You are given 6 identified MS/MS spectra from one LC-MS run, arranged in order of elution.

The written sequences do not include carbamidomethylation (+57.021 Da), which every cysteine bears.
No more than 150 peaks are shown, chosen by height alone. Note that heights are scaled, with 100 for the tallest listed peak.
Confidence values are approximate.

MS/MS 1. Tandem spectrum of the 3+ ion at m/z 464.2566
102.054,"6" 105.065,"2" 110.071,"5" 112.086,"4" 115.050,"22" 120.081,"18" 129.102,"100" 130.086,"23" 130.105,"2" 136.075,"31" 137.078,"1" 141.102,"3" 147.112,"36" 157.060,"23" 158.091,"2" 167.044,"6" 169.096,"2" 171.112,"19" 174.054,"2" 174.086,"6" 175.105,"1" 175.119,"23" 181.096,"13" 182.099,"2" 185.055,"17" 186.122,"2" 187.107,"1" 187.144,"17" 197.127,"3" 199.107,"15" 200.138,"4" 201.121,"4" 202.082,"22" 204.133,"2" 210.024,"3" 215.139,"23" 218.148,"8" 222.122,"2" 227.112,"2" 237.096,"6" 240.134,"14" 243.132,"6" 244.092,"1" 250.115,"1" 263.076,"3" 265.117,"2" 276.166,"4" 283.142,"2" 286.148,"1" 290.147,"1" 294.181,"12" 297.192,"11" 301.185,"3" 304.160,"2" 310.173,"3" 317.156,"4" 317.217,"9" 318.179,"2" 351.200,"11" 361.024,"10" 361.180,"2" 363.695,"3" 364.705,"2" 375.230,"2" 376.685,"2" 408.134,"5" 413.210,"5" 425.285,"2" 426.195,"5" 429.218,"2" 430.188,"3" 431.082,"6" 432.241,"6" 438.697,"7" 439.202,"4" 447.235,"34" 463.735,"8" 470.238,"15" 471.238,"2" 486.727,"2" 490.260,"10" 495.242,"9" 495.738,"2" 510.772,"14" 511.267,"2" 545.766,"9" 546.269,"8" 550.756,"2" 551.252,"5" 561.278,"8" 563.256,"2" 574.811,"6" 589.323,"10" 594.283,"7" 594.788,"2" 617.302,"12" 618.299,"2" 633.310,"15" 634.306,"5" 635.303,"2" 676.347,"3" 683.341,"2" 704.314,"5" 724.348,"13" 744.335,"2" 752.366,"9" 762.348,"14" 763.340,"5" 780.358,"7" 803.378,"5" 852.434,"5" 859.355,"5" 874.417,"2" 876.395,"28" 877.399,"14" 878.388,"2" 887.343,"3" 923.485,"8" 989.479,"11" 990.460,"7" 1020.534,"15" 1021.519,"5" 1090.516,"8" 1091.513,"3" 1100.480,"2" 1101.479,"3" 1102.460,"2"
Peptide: LEKPAKYEDVAK
Estimated confidence: very strong
Cleavages seen: 10 of 11
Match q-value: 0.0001
Protein match: Glyceraldehyde-3-phosphate dehydrogenase (PBANKA_1326400, A0A509AQ04)
Residues whose order the peaks leave open: L1-E2
Marked peaks: y1-18 129.102, y1 147.112, immonium Y 136.075, y1-17 130.086, a2 215.139, y9 1020.534, y9^2 510.772, y6 724.348, int KPA 297.192, y3 317.217, y8 923.485, y5 561.278, y2 218.148, y10^2 574.811, b2 243.132, y4 432.241, immonium E 102.054, y7 852.434, y2-17 201.121, y2-18 200.138, b3^2 186.122, y1-18 iso1 130.105, int KPAK 425.285, immonium Y iso1 137.078

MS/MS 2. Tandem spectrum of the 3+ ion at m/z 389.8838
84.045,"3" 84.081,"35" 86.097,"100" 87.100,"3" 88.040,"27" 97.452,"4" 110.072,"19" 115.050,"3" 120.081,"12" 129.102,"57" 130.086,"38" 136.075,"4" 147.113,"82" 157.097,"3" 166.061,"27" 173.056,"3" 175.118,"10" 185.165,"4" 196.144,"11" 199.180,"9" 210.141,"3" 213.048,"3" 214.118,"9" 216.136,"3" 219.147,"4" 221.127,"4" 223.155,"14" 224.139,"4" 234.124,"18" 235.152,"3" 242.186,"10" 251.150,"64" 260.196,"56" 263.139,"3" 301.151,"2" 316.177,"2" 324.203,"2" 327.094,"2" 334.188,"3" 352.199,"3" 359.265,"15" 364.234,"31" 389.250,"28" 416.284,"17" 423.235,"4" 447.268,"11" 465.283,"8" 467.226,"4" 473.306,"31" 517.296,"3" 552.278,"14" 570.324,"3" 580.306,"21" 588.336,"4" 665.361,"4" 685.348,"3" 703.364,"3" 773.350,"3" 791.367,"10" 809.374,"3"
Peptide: IHLTDDGGVIK
Estimated confidence: very strong
Cleavages seen: 9 of 10
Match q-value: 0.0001
Protein match: peptidylprolyl isomerase (PBANKA_1460400, A0A509AW13)
Residues whose order the peaks leave open: I1-H2
Marked peaks: immonium L/I 86.097, y1 147.113, b2 251.150, y1-18 129.102, y2 260.196, y1-17 130.086, immonium K-17 84.081, b3 364.234, y5 473.306, immonium D 88.040, b5 580.306, immonium H 110.072, y4 416.284, y3 359.265, a2 223.155, b4-18 447.268, y2-18 242.186, b8-18 791.367, int GGV 214.118, b4 465.283, y6 588.336, int HLTD 467.226, b4-18^2 224.139, y6-18 570.324, int GG 115.050, y7-18 685.348, b8 809.374, immonium L/I iso1 87.100, int DG 173.056, int HLT-18 334.188, int HLT 352.199, y7 703.364, int GV 157.097

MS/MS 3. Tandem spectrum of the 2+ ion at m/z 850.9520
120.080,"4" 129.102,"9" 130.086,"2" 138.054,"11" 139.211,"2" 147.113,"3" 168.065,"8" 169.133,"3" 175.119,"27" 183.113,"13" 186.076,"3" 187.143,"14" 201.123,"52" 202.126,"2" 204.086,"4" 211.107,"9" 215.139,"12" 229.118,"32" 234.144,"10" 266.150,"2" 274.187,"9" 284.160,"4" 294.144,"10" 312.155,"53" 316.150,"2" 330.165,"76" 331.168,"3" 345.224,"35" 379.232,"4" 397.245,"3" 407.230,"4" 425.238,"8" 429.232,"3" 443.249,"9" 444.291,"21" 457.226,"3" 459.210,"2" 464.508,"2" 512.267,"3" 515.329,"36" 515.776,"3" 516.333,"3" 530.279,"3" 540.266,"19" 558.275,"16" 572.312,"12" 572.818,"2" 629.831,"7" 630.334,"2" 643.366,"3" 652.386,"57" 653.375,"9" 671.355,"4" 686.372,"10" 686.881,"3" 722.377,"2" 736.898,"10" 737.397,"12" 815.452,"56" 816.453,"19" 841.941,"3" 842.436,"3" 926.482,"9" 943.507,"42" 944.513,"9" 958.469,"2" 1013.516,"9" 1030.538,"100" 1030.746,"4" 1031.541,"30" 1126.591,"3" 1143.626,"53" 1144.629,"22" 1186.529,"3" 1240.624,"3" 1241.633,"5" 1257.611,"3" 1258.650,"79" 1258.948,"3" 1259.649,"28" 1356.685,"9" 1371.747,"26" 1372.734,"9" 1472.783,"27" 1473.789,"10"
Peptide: EVTLDLSQYHAVAVR
Estimated confidence: very strong
Cleavages seen: 13 of 14
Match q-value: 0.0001
Residues whose order the peaks leave open: E1-V2
Marked peaks: y9 1030.538, y11 1258.650, b3 330.165, y6 652.386, y7 815.452, b3-18 312.155, y10 1143.626, a2 201.123, y8 943.507, y5 515.329, y3 345.224, b2 229.118, y9 iso1 1031.541, y11 iso1 1259.649, y1 175.119, y13 1472.783, y12 1371.747, y10 iso1 1144.629, y4 444.291, b5-18 540.266, y7 iso1 816.453, b5 558.275, int TL-28 187.143, int TL 215.139, y13^2 iso1 737.397, y10^2 572.312, y12^2 686.372, y13^2 736.898, y13 iso1 1473.789, y8 iso1 944.513, b4 443.249, b12 1356.685, b2-18 211.107, y8-17 926.482, y2 274.187, y9-17 1013.516, b4-18 425.238, y11^2 629.831, y11-17 1241.633, b6 671.355, b11 1257.611, y5 iso1 516.333, b3 iso1 331.168, prec-18^2 841.941, int VTLD 429.232, y10-17 1126.591, y9^2 515.776, a6 643.366, prec-18^2 iso1 842.436, a5 530.279, y11^2 iso1 630.334, y10^2 iso1 572.818, a2 iso1 202.126, int DLS 316.150

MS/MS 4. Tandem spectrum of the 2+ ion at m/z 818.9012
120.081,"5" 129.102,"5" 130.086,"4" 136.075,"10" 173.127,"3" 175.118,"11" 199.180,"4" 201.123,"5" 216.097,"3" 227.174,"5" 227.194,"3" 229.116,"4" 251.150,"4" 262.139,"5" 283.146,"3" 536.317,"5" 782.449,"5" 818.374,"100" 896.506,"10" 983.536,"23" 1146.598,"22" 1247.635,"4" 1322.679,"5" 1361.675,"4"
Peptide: SSTNTYSNFVTFIR
Estimated confidence: very strong
Cleavages seen: 8 of 13
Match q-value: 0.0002
Protein match: Plasmodium RESA N-terminal domain-containing protein (PBANKA_1229000, A0A509AMG6)
Residues whose order the peaks leave open: S1-T3, F9-V10, T11-I13
Marked peaks: y8 983.536, y9 1146.598, y1 175.118, immonium Y 136.075, y7 896.506, int VT 201.123, y4 536.317, y6 782.449, immonium F 120.081, y11 1361.675, y10 1247.635, int VT-28 173.127, int TN 216.097

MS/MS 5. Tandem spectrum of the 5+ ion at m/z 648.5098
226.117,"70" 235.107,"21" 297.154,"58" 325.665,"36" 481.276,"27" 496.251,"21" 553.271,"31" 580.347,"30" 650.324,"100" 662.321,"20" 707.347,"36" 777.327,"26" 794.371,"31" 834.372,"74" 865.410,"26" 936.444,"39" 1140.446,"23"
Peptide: FCQEFQHYPAMGGVAPQALAVAASGPGSSFR
Estimated confidence: strong
Cleavages seen: 9 of 30
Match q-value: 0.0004
Residues whose order the peaks leave open: F1-Y8, P9-G13, V14-V21, S28-R31
Marked peaks: y6 650.324, int PQ 226.117, int APQ 297.154, y10 936.444, y7 707.347, y6^2 325.665, y8 794.371, y5 553.271, int PQALAV 580.347, int PQALA 481.276, b13^2 777.327, y9 865.410, b8 1140.446, y4 496.251, int SF 235.107

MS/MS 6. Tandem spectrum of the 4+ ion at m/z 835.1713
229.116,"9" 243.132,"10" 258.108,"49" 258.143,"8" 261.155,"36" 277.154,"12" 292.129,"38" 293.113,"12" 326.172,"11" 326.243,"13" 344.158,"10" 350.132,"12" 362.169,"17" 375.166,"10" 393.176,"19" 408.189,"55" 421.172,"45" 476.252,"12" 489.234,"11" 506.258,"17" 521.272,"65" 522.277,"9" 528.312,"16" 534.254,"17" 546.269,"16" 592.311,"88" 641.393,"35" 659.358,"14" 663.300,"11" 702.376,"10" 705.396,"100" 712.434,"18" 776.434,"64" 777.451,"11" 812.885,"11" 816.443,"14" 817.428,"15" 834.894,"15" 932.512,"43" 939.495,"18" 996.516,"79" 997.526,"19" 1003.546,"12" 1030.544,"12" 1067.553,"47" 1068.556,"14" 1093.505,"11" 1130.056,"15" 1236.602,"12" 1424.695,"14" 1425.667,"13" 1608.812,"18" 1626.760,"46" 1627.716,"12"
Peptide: AGEYIEASYMNLQRPYTVAIAGYALALM(ox)NK
Estimated confidence: strong
Cleavages seen: 14 of 29
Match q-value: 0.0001
Residues whose order the peaks leave open: A1-E3, A7-R14, P15-I20, N29-K30
Marked peaks: y6 705.396, y5 592.311, y9 996.516, y4 521.272, y7 776.434, y3 408.189, b3 258.108, y10 1067.553, b14 1626.760, b4 421.172, y9-64 932.512, int AGY 292.129, y2 261.155, y6-64 641.393, y9 iso1 997.526, a4 393.176, y7-64 712.434, y8 939.495, b5 534.254, int PYT 362.169, a5 506.258, y5-64 528.312, y10 iso1 1068.556, int YI 277.154, int GEY 350.132, int EY 293.113, b6 663.300, int LM(ox)N 375.166, int PYT-18 344.158, int IE 243.132, y4 iso1 522.277

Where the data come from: For digestion, trypsin was used. These spectra were measured on Q Exactive Plus.